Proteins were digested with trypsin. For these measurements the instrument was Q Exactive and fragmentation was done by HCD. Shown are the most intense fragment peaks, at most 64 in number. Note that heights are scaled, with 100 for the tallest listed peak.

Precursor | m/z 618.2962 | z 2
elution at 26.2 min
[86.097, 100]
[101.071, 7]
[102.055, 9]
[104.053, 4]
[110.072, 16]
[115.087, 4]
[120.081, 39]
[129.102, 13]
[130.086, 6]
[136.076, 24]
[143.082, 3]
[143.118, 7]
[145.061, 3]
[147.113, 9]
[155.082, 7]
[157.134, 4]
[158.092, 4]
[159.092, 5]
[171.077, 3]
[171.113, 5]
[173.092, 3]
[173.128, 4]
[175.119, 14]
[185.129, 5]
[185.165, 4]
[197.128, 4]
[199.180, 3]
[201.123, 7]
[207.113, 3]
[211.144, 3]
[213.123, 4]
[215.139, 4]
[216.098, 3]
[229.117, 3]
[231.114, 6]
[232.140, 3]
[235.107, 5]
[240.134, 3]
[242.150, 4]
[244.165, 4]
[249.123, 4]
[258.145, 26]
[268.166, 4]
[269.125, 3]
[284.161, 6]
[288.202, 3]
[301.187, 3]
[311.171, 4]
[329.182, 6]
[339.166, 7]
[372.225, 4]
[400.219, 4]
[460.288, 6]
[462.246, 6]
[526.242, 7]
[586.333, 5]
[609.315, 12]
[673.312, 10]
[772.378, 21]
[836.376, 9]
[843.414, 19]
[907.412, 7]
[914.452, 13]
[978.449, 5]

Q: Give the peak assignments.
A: 86.097 immonium L/I; 104.053 immonium M; 115.087 int(AA-28); 120.081 immonium F; 136.076 immonium Y; 143.082 int(AA); 143.118 int(GL-28); 145.061 b2; 157.134 int(LA-28); 158.092 y1-17; 171.113 int(GL); 175.119 y1; 185.129 int(LA); 207.113 int(AY-28); 232.140 y2; 235.107 int(AY); 240.134 b3-18; 242.150 int(GLA); 258.145 b3; 301.187 a4; 311.171 b4-18; 329.182 b4; 372.225 a5; 400.219 b5; 462.246 y4-64; 526.242 y4; 609.315 y5-64; 673.312 y5; 772.378 y6-64; 836.376 y6; 843.414 y7-64; 907.412 y7; 914.452 y8-64; 978.449 y8

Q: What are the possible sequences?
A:
#1 SGLAAYFFM[+15.9949]GR | 99%

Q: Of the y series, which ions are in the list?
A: y1, y2, y4, y5, y6, y7 and y8.

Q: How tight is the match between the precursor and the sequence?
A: Theoretical m/z = 618.2975, thus error = -2.1 ppm.

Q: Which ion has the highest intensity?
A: Ion immonium L/I is the peak at m/z 86.097: the immonium ion of leucine or isoleucine.